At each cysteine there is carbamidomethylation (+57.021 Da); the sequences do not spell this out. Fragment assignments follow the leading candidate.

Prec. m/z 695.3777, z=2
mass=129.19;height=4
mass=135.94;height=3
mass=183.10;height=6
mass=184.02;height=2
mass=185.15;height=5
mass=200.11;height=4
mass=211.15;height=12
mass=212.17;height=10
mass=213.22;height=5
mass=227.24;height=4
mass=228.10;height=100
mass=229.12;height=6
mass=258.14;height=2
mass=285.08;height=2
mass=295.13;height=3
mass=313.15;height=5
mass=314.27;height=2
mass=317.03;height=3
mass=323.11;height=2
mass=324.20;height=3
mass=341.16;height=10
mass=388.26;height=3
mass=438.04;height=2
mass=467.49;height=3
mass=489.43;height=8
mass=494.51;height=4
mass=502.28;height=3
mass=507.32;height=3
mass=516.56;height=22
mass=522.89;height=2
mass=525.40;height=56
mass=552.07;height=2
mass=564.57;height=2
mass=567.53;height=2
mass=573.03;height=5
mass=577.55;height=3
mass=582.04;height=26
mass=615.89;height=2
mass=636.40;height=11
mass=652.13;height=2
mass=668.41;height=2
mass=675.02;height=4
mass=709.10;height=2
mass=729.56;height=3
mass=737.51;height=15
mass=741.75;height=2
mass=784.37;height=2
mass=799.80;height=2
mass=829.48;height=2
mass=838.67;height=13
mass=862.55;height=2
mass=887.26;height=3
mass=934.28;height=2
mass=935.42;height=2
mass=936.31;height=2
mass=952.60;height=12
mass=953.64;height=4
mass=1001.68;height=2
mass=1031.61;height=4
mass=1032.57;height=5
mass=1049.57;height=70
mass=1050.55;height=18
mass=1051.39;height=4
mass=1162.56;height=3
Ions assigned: 388.26: y4, 489.43: y5 +T, 636.40: y6 +F, 737.51: y7 +T, 838.67: y8 +T, 952.60: y9 +N, 1049.57: y10 +P, 525.40: y10++, 1162.56: y11 +L, 582.04: y11++, 228.10: b2 +LN, 341.16: b3 +L, 1031.61: y10-H2O, 1032.57: y10-NH3, 516.56: y10-H2O++, 211.15: b2-NH3, 324.20: b3-NH3, 200.11: a2, 953.64: y9 isotope, 1050.55: y10 isotope
Candidates, best first:
1) LNLPNTTFTAAAR (99%)
Modifications: none
Elemental formula: C61H100N18O19
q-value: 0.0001
Source protein: Acetylornithine aminotransferase (argD, A0A2N9AL58)
Residues: 335-347
Residues the ladder does not order: L1-N2, A10-R13

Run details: organism=Methylorubrum extorquens PA1. Experimental condition: strain: PA1; material: bacterial cells. Protease used: trypsin. Instrument: Orbitrap Fusion (fragmentation by HCD). The fragment scans are low resolution (about ±0.5 m/z).